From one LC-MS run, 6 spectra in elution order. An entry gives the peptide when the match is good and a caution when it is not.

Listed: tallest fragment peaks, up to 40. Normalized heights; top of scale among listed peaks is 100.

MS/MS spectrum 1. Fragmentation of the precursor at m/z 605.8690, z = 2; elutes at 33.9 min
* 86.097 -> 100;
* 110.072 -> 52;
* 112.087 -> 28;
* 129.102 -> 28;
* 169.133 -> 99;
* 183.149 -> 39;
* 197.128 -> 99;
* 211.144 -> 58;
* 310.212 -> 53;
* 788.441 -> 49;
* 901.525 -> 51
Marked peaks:
| m/z | ion |
|---|---|
| 788.441 | y7 |
| 901.525 | y8 +I |
| 211.144 | b2 +LP |
| 310.212 | b3 +V |
| 129.102 | y1-H2O |
| 183.149 | a2 |
| 169.133 | PV-CO internal |
| 197.128 | PV internal |
| 86.097 | imm(L/I) |
| 110.072 | imm(H) |
Peptide: LPVIAAYAHKK (prob. 90%)
Precursor mass error: +0.1 ppm
Bonds covered: 3 of 10

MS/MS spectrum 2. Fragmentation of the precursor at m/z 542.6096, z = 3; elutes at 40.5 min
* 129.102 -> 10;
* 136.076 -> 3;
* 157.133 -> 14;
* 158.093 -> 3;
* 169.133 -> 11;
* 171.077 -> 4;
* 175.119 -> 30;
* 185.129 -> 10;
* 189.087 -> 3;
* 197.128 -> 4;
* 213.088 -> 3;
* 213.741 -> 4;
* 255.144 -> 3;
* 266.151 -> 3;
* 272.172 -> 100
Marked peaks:
| m/z | ion |
|---|---|
| 175.119 | y1 +R |
| 272.172 | y2 +P |
| 185.129 | b2 +LA |
| 158.093 | y1-NH3 |
| 255.144 | y2-NH3 |
| 157.133 | a2 |
| 169.133 | PV-CO internal |
| 171.077 | TS-H2O internal |
| 189.087 | TS internal |
| 197.128 | PV internal |
| 213.088 | PD internal |
Peptide: LATSPVSEQTGAPDPR (prob. 60%)

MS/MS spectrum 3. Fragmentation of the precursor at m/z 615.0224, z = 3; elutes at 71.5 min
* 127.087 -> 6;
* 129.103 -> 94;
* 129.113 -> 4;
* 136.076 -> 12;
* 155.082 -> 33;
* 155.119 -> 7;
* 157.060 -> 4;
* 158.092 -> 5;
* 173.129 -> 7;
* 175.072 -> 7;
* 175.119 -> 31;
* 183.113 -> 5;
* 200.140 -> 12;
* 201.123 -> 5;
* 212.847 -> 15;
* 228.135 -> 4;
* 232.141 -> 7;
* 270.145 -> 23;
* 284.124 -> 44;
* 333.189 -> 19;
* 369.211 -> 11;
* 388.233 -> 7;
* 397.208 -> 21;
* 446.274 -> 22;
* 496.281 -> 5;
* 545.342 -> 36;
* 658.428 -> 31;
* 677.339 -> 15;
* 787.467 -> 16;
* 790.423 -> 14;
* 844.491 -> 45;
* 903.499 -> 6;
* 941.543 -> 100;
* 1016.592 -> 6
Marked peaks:
| m/z | ion |
|---|---|
| 175.119 | y1 +R |
| 677.339 | y5 |
| 790.423 | y6 +I |
| 903.499 | y7 +L |
| 1016.592 | y8 +L |
| 200.140 | b2 +AK |
| 158.092 | y1-NH3 |
| 183.113 | b2-NH3 |
| 127.087 | b3-H2O²⁺ |
| 129.113 | imm(R) |
| 136.076 | imm(Y) |
Peptide: AKAETGLGVLLITHYTR (prob. 90%)
Precursor mass error: +4.9 ppm
Bonds covered: 6 of 16
Likely interfering peptide: SSLPGEIVLTGR (2+), giving b2 175.072, y2 232.141, y3 333.189, y4 446.274, y5 545.342, y6 658.428, y7 787.467, y8 844.491, y9 941.543

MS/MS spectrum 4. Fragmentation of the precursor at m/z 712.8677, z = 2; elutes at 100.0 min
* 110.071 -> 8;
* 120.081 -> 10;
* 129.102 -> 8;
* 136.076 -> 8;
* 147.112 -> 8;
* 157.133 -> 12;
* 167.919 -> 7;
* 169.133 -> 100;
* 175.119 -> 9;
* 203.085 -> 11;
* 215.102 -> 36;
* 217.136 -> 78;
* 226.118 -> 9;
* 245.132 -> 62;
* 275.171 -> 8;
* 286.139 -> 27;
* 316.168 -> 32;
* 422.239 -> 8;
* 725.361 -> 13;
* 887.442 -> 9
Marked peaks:
| m/z | ion |
|---|---|
| 147.112 | y1 +K |
| 275.171 | y3 +AG |
| 422.239 | y4 +F |
| 725.361 | y7 +TMA |
| 245.132 | b2 +LM |
| 316.168 | b3 +A |
| 129.102 | y1-H2O |
| 217.136 | a2 |
| 203.085 | MA internal |
| 286.139 | LDG internal |
| 120.081 | imm(F) |
Peptide: LMALDGVTMAFAGK (prob. 90%)
Precursor mass error: +0.4 ppm
Bonds covered: 6 of 13

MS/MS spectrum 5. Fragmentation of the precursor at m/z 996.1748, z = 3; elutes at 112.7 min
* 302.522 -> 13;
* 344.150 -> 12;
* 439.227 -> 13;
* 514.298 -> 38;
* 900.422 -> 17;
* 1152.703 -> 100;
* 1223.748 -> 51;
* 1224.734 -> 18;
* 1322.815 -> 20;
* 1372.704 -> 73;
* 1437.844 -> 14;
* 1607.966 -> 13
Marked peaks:
| m/z | ion |
|---|---|
| 900.422 | y8 |
| 1372.704 | y12 |
| 344.150 | b5 |
| 439.227 | b6-H2O |
Peptide: AGAGSLAGAFGIQDDLAVPYLVHMGTQAQK (prob. 60%)

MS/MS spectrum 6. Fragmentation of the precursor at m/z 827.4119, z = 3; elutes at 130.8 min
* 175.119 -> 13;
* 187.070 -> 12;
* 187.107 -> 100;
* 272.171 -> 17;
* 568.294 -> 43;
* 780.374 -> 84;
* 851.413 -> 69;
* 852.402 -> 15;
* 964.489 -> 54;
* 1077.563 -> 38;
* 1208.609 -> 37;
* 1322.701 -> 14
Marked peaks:
| m/z | ion |
|---|---|
| 175.119 | y1 +R |
| 568.294 | y4 +QHQ |
| 780.374 | y6 +PD |
| 851.413 | y7 +A |
| 964.489 | y8 +L |
| 1077.563 | y9 +I |
| 1208.609 | y10 +M |
| 187.107 | b2 +SV |
| 187.070 | AD internal |
Peptide: SVADATEWADLIMILAPDQHQR (prob. 90%)
Precursor mass error: -1.1 ppm
Bonds covered: 8 of 21

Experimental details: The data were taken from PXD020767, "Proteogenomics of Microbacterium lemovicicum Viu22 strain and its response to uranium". Sampled organism(s): Microbacterium sp. LEw-1055. Experimental condition: strain: Viu22. enzyme=trypsin. Spectra from Q Exactive HF.